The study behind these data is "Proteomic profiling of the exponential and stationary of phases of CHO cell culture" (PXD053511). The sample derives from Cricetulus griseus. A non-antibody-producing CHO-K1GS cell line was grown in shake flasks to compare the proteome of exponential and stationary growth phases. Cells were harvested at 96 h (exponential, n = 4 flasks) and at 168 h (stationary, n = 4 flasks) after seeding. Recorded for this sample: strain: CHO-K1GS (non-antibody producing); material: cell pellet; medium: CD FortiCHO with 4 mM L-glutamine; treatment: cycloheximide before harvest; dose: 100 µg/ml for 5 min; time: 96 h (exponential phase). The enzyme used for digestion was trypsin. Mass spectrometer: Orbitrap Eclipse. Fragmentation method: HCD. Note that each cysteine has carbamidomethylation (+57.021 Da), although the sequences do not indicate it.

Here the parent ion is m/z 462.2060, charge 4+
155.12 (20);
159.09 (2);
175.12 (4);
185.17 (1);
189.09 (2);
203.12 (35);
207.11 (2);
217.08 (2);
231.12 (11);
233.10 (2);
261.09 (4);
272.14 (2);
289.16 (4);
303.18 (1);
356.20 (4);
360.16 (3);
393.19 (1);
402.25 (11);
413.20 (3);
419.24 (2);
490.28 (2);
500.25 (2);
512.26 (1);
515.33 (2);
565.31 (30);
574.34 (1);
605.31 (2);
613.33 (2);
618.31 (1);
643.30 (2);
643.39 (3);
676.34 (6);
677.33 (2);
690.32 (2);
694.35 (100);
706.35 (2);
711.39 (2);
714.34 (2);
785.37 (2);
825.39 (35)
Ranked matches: {"THAYGWESEAAMEHAR": "90%"}
PTMs: none
Elemental formula: C79H112N24O26S
Error: +2.6 ppm
Intensity explained: 4%
Measured neutral mass: 1844.795 Da
Peak identities:
* 159.09 = immonium W
* 175.12 = y1
* 393.19 = y7 2+
* 512.26 = y4
* 643.30 = y5
* 714.34 = y6
* 785.37 = y7
Likely also present: VMEYINR, charge 2, m/z 462.74; its peaks: b2 231.12, y2 289.16, b3 360.16, y3 402.25, y4 565.31, y5 694.35, y6 825.39